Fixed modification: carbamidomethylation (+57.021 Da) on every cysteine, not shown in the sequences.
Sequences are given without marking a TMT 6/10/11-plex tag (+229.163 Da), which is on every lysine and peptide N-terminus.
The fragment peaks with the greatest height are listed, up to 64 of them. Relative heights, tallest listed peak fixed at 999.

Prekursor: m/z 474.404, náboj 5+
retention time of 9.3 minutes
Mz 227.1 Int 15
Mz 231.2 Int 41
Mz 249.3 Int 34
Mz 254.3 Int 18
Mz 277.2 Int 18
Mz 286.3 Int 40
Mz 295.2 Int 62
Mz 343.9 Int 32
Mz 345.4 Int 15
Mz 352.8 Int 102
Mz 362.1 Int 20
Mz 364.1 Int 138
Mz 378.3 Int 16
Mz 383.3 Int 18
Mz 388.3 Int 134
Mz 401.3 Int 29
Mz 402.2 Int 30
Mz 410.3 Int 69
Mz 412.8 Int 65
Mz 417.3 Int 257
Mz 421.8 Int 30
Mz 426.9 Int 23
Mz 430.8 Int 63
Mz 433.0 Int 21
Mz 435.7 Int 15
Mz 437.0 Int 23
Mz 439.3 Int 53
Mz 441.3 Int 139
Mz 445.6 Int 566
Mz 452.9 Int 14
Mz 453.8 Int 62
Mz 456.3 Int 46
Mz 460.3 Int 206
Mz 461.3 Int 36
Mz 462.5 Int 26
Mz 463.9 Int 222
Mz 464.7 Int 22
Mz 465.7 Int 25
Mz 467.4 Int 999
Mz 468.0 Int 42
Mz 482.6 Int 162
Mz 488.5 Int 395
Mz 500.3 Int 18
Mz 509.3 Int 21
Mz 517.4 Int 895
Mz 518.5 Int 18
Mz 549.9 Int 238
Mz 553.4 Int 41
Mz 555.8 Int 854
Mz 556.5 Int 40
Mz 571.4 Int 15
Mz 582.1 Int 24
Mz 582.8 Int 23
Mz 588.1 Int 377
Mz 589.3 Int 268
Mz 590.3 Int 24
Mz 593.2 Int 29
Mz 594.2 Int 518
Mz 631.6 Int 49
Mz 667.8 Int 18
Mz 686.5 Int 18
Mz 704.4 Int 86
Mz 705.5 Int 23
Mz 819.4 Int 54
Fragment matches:
352.8	b4^2
364.1	y9^3
445.6	y11^3
456.3	y4
460.3	b2
461.3	b2 M+1
463.9	y8^2
488.5	y12^3
517.4	y13^3
553.4	y5
555.8	y14^3
594.2	y15^3
704.4	b4
705.5	b4 M+1
819.4	b5
Potential peptides:
1) DDEDDSEEDYHHVPSHGR, 0.99
Chemical formula: C94[13C]4H139N28[15N]O40; Calculated monoisotopic mass: 2366.9839 Da; Intensity explained: 52%; Bond coverage: 10 of 17; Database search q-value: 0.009; From protein: Histidine-rich calcium-binding protein (Hrc, Q9WVE4); Neutral mass: 2366.984 Da

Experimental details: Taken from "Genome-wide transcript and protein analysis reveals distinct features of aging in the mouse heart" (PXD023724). The sample comes from Mus musculus. The sample: strain: Diversity Outbred; material: heart; mixed in run: 10 mice of ages 6, 12 and 18 months, both sexes. Proteins were digested with trypsin. Fragmentation: CID; instrument: Orbitrap Fusion. Fragment masses are of low resolution, good to about 0.5 m/z.